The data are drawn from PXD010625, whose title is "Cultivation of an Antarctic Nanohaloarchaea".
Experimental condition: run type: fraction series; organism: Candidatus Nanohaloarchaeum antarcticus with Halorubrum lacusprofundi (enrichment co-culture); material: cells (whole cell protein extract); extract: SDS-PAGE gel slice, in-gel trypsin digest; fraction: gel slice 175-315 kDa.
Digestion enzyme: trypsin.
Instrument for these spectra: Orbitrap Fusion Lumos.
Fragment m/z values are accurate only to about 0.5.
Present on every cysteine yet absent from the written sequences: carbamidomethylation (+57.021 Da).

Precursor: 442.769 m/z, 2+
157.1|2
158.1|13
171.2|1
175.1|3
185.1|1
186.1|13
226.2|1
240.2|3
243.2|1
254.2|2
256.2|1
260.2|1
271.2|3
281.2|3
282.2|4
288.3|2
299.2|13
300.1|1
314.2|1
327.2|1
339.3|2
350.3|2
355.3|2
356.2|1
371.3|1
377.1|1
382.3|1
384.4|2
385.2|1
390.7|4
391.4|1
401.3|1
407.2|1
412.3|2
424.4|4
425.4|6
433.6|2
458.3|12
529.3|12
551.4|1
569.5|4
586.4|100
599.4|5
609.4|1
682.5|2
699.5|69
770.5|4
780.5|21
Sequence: NALGAGILR
Conf.: 0.99
Modifications: none; Formula: C38H69N13O11; Matched intensity: 73%; Neutral mass: 883.523 Da; Stretches of unproven order: G6-I7
Peak annotations: 175.1 is y1, 288.3 is y2, 458.3 is y4, 529.3 is y5, 586.4 is y6, 699.5 is y7, 770.5 is y8, 186.1 is b2, 299.2 is b3, 281.2 is b3-H2O, 282.2 is b3-NH3, 158.1 is a2 or y1-NH3